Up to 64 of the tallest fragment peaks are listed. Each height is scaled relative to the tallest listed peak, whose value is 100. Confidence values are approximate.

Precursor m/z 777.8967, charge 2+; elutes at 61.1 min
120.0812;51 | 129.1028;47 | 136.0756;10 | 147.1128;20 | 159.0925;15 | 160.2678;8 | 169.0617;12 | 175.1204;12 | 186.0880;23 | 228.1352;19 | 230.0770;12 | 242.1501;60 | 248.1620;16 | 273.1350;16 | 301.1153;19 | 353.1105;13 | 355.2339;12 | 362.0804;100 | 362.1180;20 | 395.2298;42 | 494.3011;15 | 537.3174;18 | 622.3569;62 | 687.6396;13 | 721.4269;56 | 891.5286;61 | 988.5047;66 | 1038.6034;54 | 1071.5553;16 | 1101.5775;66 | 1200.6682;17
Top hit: ANDSEFGLVGAVFTK (confidence 0.99)
Molecular formula: C70H107N17O23 | Calculated monoisotopic mass: 1553.7726 Da | Error: +4.0 ppm | Protein match: Aldehyde dehydrogenase (DDB_G0288521, Q54IU0) | Protein positions: 426-440 | Species: Dictyostelium discoideum | Observed mass: 1553.779 Da
What each peak is:
120.0812;51 Imm-F | 129.1028;47 y1-18 | 136.0756;10 n/a | 147.1128;20 y1 | 159.0925;15 n/a | 160.2678;8 n/a | 169.0617;12 b2-17 | 175.1204;12 n/a | 186.0880;23 b2 | 228.1352;19 int. VGA | 230.0770;12 int. ND | 242.1501;60 n/a | 248.1620;16 y2 | 273.1350;16 n/a | 301.1153;19 b3 | 353.1105;13 n/a | 355.2339;12 n/a | 362.0804;100 n/a | 362.1180;20 n/a | 395.2298;42 y3 | 494.3011;15 y4 | 537.3174;18 n/a | 622.3569;62 y6 | 687.6396;13 n/a | 721.4269;56 y7 | 891.5286;61 y9 | 988.5047;66 n/a | 1038.6034;54 y10 | 1071.5553;16 n/a | 1101.5775;66 n/a | 1200.6682;17 n/a

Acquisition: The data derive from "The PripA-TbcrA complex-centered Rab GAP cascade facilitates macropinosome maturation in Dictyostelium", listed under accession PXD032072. The sample was prepared from Dictyostelium discoideum. Digestion was done with trypsin. MS2 spectra: HCD, acquired on Q Exactive.